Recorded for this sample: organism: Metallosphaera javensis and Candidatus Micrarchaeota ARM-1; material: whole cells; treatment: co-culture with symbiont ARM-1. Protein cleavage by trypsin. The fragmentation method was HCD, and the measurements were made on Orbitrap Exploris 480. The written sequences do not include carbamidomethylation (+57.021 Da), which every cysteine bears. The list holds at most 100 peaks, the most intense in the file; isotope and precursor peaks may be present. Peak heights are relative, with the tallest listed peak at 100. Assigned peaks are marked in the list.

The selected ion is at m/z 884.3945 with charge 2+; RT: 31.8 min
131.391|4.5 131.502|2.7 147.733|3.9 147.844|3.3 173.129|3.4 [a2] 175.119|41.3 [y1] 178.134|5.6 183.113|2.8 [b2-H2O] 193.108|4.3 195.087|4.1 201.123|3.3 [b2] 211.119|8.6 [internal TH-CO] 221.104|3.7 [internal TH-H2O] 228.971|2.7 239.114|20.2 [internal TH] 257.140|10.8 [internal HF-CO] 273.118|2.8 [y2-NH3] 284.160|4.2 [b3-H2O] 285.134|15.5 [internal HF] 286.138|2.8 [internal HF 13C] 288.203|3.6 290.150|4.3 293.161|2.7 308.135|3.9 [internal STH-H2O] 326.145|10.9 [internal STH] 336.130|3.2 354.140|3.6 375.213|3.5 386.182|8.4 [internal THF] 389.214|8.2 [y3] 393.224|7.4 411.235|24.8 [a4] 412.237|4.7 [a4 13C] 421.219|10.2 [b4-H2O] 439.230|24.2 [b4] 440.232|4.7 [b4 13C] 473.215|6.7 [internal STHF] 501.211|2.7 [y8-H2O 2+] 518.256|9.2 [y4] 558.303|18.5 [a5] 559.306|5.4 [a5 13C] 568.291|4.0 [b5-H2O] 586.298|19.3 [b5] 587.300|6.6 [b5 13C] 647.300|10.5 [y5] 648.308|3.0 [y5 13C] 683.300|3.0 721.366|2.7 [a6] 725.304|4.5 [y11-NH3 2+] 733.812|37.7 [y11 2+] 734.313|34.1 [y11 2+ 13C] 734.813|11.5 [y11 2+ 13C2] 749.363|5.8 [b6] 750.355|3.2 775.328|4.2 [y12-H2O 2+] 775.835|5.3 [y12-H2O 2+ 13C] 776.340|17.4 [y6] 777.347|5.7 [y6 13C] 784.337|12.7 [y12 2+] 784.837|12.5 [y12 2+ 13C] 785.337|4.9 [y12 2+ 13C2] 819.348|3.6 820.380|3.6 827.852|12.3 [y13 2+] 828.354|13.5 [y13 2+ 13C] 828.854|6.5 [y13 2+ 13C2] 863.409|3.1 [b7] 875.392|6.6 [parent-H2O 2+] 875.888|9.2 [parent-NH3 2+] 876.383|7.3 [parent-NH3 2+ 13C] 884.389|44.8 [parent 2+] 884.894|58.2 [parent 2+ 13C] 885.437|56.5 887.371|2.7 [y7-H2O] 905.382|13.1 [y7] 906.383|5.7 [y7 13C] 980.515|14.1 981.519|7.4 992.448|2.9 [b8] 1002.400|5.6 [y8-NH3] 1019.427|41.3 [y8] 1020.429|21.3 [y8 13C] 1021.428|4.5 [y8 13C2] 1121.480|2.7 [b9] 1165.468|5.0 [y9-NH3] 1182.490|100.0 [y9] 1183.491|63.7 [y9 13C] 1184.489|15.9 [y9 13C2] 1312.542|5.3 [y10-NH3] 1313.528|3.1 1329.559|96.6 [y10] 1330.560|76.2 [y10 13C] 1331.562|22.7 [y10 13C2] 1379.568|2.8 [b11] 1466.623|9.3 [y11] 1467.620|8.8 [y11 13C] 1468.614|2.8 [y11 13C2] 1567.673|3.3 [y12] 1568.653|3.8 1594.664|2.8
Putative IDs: {"ISTHFYNEEEEVDR": "99%"}
Calculated mass: 1766.7748 Da
Mass error: -0.2 ppm
Matched intensity: 88%
Bonds covered: 12 of 13
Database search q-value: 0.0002
Measured neutral mass: 1766.774 Da
Stretches of unproven order: V12-D13